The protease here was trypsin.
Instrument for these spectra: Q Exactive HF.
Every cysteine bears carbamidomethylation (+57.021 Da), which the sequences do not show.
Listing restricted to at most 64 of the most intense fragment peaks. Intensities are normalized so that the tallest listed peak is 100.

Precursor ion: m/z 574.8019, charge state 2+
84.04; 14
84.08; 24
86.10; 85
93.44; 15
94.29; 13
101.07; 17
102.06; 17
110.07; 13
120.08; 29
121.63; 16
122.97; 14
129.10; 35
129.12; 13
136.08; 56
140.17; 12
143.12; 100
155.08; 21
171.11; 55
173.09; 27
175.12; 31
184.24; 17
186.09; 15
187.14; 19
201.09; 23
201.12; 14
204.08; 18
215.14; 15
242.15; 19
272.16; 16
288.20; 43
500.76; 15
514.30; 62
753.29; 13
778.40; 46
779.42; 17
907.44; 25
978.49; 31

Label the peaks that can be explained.
84.04: imm E-H2O, 86.10: imm L/I, 102.06: imm E, 136.08: imm Y, 143.12: a2, 171.11: b2, 173.09: int(AE-CO), 175.12: y1, 201.09: int(AE), 242.15: b3, 288.20: y2, 514.30: y4, 778.40: y6, 907.44: y7, 978.49: y8

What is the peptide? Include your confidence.
GIAETYPELR, probability 0.99

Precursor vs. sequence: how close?
The error is +1.7 ppm, given a calculated m/z of 574.8009.